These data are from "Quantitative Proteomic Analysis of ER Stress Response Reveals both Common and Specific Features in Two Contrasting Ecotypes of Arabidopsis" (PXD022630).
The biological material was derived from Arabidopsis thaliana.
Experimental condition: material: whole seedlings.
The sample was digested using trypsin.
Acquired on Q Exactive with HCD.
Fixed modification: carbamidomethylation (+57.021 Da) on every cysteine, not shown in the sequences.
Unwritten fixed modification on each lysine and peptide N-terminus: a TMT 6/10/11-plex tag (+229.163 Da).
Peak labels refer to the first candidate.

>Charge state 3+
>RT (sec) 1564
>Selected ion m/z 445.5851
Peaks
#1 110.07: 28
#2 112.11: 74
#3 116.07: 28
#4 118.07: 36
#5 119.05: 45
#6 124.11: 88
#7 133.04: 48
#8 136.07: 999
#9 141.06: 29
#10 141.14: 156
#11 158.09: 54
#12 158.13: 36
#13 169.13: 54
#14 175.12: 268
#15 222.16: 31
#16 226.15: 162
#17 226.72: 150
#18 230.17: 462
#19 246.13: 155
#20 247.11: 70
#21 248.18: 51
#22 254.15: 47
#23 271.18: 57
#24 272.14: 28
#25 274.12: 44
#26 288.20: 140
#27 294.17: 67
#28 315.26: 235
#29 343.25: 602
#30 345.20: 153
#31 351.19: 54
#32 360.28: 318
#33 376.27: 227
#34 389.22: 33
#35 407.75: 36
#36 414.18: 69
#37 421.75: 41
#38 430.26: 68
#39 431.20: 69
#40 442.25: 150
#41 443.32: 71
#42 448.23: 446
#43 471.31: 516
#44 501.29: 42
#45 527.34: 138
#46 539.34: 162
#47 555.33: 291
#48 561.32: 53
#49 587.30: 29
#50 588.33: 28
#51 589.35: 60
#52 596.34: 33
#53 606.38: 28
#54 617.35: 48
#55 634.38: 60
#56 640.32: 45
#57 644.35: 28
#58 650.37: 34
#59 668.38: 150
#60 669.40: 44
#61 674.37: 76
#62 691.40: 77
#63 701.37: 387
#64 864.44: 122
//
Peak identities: 175.12 y1 +R; 288.20 y2 +I; 448.23 y3 +C; 561.32 y4 +L; 644.35 y5 +T[-18.0106]; 701.37 y6 +G; 351.19 y6^2; 864.44 y7 +Y; 343.25 b1 +I; 471.31 b2 +Q; 634.38 b3 +Y; 691.40 b4 +G; 158.09 y1-17; 271.18 y2-17; 431.20 y3-17; 617.35 b3-17; 674.37 b4-17; 315.26 a1; 443.32 a2; 606.38 a3; 141.06 internal-GT[-18.0106]; 246.13 internal-LC-28; 254.15 internal-GT[-18.0106]L; 274.12 internal-LC; 414.18 internal-GT[-18.0106]LC; 133.04 imm. C(cam); 136.07 imm. Y; 230.17 cleaved tag
Peptide candidates: {"IQYGT[-18.0106]LCIR": "90%"}
Mods: dehydration on T5; Calculated mass: 1333.7379 Da; Precursor mass error: -3.3 ppm; Intensity explained: 62%; Backbone bonds with an ion: 8 of 8; Observed mass: 1333.733 Da